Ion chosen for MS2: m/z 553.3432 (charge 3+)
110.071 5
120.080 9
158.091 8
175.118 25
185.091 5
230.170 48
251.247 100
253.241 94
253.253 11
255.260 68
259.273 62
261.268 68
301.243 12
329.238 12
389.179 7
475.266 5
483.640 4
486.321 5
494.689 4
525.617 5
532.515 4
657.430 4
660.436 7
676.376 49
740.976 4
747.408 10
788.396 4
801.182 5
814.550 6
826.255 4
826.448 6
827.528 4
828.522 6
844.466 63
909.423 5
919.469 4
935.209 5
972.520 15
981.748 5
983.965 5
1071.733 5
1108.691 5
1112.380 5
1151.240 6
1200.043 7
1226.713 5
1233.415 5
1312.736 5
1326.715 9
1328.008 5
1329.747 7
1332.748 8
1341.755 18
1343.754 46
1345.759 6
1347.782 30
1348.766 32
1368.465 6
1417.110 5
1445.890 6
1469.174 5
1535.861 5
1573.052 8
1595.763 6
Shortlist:
- (+229.16)-VK(+229.16)QPAPSFGIR, very high
Formula: C71[13C]8H130N18[15N]2O18
Theoretical neutral mass: 1657.0081 Da
Mass error: -0.2 ppm
Share of listed intensity explained: 27%
Cleavages seen: 6 of 10
From protein: Outer dense fiber protein 3 (MGAL_10B080979, A0A8B6DGA0)
Species: Mytilus galloprovincialis
Residues the ladder does not order: P6-I10
Identified fragments: y8 (844.466), y6 (676.376), cleaved tag (230.170), y1 (175.118), y9 (972.520), b1 (329.238), a1 (301.243), y7 (747.408), imm F (120.080), y1-NH3 (158.091), int(PSFG) (389.179), b3 (814.550), y8-H2O (826.448), y4-NH3 (475.266)

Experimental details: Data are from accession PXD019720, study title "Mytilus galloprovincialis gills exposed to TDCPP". Sample: Mytilus galloprovincialis. The sample: run type: fraction series; material: gills; mixed conditions: control, solvent control (acetone) and TDCPP 10 µg/L at 7 and 28 days; extract: high pH reversed-phase peptide fraction; fraction: fraction 8. The protein sample was treated with trypsin for digestion. These spectra were measured on LTQ Orbitrap Elite.